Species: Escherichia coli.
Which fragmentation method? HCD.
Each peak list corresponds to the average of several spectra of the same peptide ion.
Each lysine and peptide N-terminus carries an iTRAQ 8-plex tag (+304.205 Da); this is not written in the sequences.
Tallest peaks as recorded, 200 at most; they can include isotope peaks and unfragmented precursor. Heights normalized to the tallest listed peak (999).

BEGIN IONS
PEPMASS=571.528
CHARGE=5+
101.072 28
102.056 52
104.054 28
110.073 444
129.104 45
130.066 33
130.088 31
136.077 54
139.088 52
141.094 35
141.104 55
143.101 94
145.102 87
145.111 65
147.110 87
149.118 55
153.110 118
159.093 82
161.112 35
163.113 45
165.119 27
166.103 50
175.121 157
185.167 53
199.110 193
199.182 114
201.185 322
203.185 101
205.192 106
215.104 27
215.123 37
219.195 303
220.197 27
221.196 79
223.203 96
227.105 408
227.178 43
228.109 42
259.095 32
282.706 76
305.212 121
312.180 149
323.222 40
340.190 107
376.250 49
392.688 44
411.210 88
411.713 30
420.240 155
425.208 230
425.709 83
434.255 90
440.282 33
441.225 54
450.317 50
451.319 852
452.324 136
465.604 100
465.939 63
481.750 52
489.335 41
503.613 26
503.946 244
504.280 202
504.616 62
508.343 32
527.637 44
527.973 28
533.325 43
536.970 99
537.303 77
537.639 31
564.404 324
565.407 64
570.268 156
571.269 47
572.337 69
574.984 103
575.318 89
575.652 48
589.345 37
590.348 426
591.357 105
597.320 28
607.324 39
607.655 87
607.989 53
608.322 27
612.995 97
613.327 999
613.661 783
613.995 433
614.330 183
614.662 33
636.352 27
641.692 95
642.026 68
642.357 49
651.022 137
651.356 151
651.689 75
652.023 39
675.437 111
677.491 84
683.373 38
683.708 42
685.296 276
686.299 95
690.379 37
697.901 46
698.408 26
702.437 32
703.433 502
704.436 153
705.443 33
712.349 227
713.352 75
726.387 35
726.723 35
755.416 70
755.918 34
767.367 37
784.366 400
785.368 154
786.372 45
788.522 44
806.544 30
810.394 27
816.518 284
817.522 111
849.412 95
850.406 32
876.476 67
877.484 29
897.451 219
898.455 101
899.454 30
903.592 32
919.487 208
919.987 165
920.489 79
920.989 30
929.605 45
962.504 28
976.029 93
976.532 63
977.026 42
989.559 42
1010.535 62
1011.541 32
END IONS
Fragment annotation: 102.056 -> Imm-E, 110.073 -> Imm-H, 136.077 -> Imm-Y, 199.110 -> internal-PE-CO, 199.182 -> internal-LL-CO, 215.104 -> internal-DV, 227.105 -> internal-PE, 227.178 -> internal-LL, 228.109 -> internal-PE isotope, 282.706 -> y2++, 305.212 -> intact tag, 340.190 -> internal-LPE, 425.208 -> b4++, 425.709 -> b4++ isotope, 434.255 -> b1+, 451.319 -> y1+, 452.324 -> y1+ isotope, 465.604 -> b6+++, 465.939 -> b6+++ isotope, 481.750 -> b5++, 503.946 -> b7+++, 504.280 -> b7+++ isotope, 504.616 -> b7+++ 2nd isotope, 536.970 -> b8+++, 537.303 -> b8+++ isotope, 537.639 -> b8+++ 2nd isotope, 564.404 -> y2+, 565.407 -> y2+ isotope, 574.984 -> b9+++, 575.318 -> b9+++ isotope, 575.652 -> b9+++ 2nd isotope, 597.320 -> b2+, 613.327 -> b10+++, 613.661 -> b10+++ isotope, 613.995 -> b10+++ 2nd isotope, 614.330 -> b10+++ 3rd isotope, 651.022 -> b11+++, 651.356 -> b11+++ isotope, 651.689 -> b11+++ 2nd isotope, 652.023 -> b11+++ 3rd isotope, 677.491 -> y3+, 683.373 -> b12+++, 683.708 -> b12+++ isotope, 697.901 -> b6++, 698.408 -> b6++ isotope, 712.349 -> b3+, 713.352 -> b3+ isotope, 726.387 -> b13+++, 726.723 -> b13+++ isotope, 755.416 -> b7++, 755.918 -> b7++ isotope, 788.522 -> y4-H2O+, 849.412 -> b4+, 850.406 -> b4+ isotope, 903.592 -> y5+, 919.487 -> b10++, 919.987 -> b10++ isotope, 920.489 -> b10++ 2nd isotope, 920.989 -> b10++ 3rd isotope, 976.029 -> b11++, 976.532 -> b11++ isotope, 977.026 -> b11++ 2nd isotope
Candidate peptides: {"EYDHIKDVNDLPELLK": "99%"}
Formula: C108[13C]21H209N30[15N]3O38
Intensity explained: 54%
Protein: Inorganic pyrophosphatase (ppa, P0A7A9)
Residues: 117-132